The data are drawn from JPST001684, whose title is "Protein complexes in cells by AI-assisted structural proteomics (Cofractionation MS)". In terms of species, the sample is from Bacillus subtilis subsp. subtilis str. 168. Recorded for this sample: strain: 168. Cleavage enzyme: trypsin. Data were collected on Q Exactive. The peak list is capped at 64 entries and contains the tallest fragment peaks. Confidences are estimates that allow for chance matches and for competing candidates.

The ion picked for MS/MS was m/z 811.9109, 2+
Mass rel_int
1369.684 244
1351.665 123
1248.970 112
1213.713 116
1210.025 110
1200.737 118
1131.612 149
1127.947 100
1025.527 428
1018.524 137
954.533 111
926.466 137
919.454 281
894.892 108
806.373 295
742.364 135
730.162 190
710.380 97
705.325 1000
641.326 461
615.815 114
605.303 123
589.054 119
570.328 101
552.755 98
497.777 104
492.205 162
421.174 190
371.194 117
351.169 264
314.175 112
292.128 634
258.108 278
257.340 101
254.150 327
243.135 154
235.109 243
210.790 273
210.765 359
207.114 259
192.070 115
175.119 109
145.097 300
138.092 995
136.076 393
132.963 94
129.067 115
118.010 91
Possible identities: {"AYGAELVLTPGAEGM[+15.9949]K": "99%"}
Modifications: oxidation on M15; Monoisotopic mass: 1621.8022 Da; Error: +3.1 ppm; Matched intensity: 46%; Backbone bonds with an ion: 8 of 15; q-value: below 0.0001; From protein: Cysteine synthase (cysK, P37887); Location: 109-124; Precursor neutral mass: 1621.807 Da; Residues the ladder does not order: A1-Y2, A4-E5, P10-E13, G14-K16
Ions assigned: y3 (351.169); y7 (705.325); y8 (806.373); y9 (919.454); y10 (1018.524); y11 (1131.612); b2 (235.109); b3 (292.128); b5 (492.205); b6 (605.303); y7-CH4SO (641.326); a2 (207.114); int(GAE) (258.108); int(GAEL) (371.194); int(YGAE) (421.174); immonium Y (136.076)